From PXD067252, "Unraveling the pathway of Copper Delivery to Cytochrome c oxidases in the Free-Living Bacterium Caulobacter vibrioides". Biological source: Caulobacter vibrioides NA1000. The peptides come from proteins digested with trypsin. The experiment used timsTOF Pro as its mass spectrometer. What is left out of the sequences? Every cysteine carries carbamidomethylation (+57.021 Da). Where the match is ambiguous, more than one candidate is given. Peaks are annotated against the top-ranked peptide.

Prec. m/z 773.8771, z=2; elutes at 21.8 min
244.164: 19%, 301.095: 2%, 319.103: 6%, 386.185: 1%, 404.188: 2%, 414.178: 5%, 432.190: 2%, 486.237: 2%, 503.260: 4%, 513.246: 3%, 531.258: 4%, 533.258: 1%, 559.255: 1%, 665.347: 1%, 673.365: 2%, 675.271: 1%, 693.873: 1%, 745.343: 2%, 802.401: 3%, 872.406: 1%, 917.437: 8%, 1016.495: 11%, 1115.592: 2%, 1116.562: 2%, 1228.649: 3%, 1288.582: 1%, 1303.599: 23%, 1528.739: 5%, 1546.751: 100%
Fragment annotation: 244.164 (y(2)); 673.365 (y(6)); 802.401 (y(7)); 917.437 (y(8)); 1016.495 (y(9)); 1228.649 (y(11)); 665.347 (y(12)²⁺); 693.873 (y(13)²⁺); 319.103 (b(3)); 432.190 (b(4)); 531.258 (b(5)); 745.343 (b(7)); 1303.599 (b(12)); 301.095 (b(3)-H2O); 414.178 (b(4)-H2O); 513.246 (b(5)-H2O); 503.260 (a(5)); 1546.751 (precursor)
Rank 1: CGTLVVDETRGDPK
Certainty: 99%
Share of listed intensity explained: 91%; Bond coverage: 9 of 13; Stretches of unproven order: T9-D12, P13-K14